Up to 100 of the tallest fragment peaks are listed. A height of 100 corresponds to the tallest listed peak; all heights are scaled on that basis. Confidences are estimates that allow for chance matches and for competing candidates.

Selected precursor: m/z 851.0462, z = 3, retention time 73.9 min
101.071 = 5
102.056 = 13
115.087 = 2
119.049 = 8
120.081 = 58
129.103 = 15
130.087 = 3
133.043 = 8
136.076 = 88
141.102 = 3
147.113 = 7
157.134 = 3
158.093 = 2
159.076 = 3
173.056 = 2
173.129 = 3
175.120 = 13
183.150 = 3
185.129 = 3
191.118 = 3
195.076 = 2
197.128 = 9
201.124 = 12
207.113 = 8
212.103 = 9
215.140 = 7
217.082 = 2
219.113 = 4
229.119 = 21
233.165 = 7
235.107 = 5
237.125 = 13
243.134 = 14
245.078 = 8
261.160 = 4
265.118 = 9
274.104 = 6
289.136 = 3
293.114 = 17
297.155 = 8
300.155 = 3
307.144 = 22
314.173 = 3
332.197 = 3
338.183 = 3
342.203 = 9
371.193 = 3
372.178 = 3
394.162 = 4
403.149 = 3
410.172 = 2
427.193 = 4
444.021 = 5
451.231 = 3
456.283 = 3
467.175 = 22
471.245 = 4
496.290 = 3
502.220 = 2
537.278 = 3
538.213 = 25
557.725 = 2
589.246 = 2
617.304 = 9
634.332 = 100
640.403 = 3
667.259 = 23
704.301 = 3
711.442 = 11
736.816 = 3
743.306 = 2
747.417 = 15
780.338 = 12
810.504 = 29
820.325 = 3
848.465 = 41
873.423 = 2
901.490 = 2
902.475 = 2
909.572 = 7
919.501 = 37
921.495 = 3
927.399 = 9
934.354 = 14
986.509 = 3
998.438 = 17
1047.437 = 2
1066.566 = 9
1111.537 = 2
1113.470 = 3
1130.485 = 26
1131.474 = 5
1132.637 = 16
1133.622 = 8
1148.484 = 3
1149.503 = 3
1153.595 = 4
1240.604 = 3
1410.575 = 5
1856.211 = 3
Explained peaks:
  147.113 y1 +K
  307.144 y2 +C[Carbamidomethyl]
  467.175 y3 +C[Carbamidomethyl]
  538.213 y4 +A
  667.259 y5 +E
  780.338 y6 +L
  927.399 y7 +F
  998.438 y8 +A
  1111.537 y9 +I
  212.103 b2 +NP
  427.193 b4 +NT
  704.301 b6 +YN
  934.354 b8 +DD
  1047.437 b9 +I
  1148.484 b10 +T
  129.103 y1-H2O
  130.087 y1-NH3
  195.076 b2-NH3
  410.172 b4-NH3
  1130.485 b10-H2O
  1131.474 b10-NH3
  314.173 internal-EIA
  332.197 internal-IAF
  394.162 internal-TYE
  102.056 imm(E)
  120.081 imm(F)
  133.043 imm(C(cam))
  136.076 imm(Y)
Call: NPNTYNDDITYEIAFLEAC[Carbamidomethyl]C[Carbamidomethyl]K (almost certain)
Modified residues: carbamidomethylation on C19 and carbamidomethylation on C20
Chemical formula: C110H163N27O39S2
Calculated mass: 2550.1043 Da
Explained intensity: 41%
Neutral mass: 2550.117 Da
Likely also present: KVLDALAVVTGDESSFATLPAQYR (3+, m/z 851.12): y1 175.120, y2 338.183, b4 456.283, y4 537.278, y5 634.332, b6 640.403, b7 711.442, y6 747.417, b8 810.504, y7 848.465, b9 909.572, y8 919.501, y9 1066.566, y10 1153.595

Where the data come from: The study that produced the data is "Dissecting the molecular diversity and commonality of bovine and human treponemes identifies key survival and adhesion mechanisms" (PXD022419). Conditions of this sample: material: cell pellet. Peptides were generated by digestion with trypsin. Instrument of acquisition: Q Exactive.